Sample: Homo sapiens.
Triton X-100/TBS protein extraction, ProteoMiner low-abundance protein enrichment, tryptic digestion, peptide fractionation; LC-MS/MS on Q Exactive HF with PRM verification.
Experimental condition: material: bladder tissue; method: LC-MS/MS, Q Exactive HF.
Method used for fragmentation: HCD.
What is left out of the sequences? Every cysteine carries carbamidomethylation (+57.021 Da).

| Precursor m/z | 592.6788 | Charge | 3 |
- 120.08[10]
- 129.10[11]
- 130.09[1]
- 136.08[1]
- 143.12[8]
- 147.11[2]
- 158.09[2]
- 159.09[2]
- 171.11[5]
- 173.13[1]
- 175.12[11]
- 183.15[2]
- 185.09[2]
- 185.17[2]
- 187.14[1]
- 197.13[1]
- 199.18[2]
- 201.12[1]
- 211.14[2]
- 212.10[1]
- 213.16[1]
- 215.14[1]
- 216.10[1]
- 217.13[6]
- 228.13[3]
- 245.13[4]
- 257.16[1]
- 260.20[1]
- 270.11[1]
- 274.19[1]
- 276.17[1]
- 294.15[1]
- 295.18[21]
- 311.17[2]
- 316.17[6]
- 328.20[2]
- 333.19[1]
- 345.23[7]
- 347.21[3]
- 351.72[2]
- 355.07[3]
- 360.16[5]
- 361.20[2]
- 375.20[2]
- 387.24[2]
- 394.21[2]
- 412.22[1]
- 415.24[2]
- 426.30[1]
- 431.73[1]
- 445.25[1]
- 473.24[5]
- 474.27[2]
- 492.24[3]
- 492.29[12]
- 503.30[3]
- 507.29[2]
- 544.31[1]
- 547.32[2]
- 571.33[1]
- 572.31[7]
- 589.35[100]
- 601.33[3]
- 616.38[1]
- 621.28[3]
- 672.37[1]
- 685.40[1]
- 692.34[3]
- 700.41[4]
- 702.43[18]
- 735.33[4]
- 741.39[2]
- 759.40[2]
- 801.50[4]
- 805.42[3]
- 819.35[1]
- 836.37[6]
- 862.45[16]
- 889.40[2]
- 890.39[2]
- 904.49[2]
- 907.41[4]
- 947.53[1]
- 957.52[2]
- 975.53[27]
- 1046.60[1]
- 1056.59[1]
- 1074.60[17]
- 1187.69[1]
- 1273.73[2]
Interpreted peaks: 120.08 is immonium F, 143.12 is a2, 158.09 is y1-NH3, 171.11 is b2, 175.12 is y1, 183.15 is internal IP-CO, 185.17 is internal LV-CO, 211.14 is internal IP, 213.16 is internal LV, 217.13 is internal PF-CO, 228.13 is b3, 245.13 is internal PF, 257.16 is y2-NH3, 274.19 is y2, 276.17 is internal FK, 295.18 is y5++, 316.17 is internal PFA, 328.20 is y3-NH3, 333.19 is internal GFK, 345.23 is y3, 347.21 is a4, 351.72 is y6++, 360.16 is internal PFD, 375.20 is b4, 415.24 is internal PFAV, 431.73 is b8++, 473.24 is internal PFDL, 492.29 is y4, 503.30 is b5, 572.31 is y5-NH3, 589.35 is y5, 685.40 is y6-NH3, 702.43 is y6, 801.50 is y7, 862.45 is b8, 947.53 is a9, 957.52 is b9-H2O, 975.53 is b9, 1046.60 is a10, 1056.59 is b10-H2O, 1074.60 is b10, 1187.69 is b11, 1273.73 is y11
Top hit: GLGFKPFDLVIPFAVR [confident]
Modifications: none | Chemical formula: C88H134N20O19 | Matched intensity: 77% | Bond coverage: 12 of 15 | From protein: Filamin-B (FLNB, O75369) | Protein positions: 1741-1756 | Species: Homo sapiens | Observed mass: 1775.015 Da | Residues whose order the peaks leave open: G1-L2, P6-D8